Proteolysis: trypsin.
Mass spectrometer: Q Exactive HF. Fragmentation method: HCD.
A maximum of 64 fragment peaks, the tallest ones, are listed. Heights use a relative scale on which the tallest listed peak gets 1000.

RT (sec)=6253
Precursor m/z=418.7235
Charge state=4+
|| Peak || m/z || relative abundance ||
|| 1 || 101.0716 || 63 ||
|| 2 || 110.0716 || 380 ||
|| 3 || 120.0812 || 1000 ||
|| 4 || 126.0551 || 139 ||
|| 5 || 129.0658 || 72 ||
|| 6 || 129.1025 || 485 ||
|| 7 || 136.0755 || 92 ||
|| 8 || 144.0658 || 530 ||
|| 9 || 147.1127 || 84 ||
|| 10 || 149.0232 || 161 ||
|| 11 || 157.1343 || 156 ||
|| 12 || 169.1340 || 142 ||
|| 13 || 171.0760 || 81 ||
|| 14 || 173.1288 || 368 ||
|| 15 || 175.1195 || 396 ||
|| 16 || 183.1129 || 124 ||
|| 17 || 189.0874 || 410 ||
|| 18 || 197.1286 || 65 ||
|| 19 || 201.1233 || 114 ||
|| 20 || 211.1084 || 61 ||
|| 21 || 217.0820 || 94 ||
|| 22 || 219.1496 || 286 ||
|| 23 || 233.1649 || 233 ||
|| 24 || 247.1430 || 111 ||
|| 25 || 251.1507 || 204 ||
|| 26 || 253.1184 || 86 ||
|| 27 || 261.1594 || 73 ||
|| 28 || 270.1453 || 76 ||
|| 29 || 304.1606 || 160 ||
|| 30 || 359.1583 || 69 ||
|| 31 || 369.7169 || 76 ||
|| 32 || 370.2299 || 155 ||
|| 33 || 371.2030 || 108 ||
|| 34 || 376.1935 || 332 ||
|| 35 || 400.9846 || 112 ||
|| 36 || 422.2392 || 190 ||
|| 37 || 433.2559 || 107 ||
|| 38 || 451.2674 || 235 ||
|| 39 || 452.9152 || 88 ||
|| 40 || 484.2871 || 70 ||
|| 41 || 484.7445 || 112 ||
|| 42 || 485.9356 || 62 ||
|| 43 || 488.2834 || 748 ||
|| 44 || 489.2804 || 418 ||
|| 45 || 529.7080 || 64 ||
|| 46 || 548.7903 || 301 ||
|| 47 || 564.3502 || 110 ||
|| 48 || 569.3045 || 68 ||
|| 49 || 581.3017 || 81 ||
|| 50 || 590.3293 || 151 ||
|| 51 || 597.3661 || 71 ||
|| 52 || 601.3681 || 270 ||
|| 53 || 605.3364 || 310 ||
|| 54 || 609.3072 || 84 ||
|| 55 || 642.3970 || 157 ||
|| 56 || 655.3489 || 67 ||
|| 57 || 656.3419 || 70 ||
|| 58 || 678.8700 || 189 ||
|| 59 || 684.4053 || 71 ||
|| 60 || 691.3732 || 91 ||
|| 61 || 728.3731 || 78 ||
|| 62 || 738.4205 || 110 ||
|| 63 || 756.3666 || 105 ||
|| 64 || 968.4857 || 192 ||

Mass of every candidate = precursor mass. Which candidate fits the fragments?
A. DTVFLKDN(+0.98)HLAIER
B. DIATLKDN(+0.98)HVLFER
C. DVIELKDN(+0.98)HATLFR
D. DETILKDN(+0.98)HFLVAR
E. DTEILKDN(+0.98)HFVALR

Answer: A (DTVFLKDN(+0.98)HLAIER).

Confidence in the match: confident
Ions assigned: 110.07 imm H | 120.08 imm F | 173.13 int(TV-CO) | 175.12 y1 | 183.11 int(TV-H2O) | 189.09 a2 | 201.12 int(TV) | 217.08 b2 | 219.15 int(VF-CO) | 233.16 int(FL-CO) | 247.14 int(VF) | 251.15 int(HL) | 261.16 int(FL) | 304.16 y2 | 359.16 int(KDN(+0.98)) | 369.72 y6(2+) | 452.92 y11(3+) | 484.74 y8(2+) | 485.94 y12(3+) | 488.28 y4 | 548.79 y9(2+) | 601.37 y5 | 605.34 y10(2+) | 678.87 y11(2+) | 738.42 y6 | 968.49 y8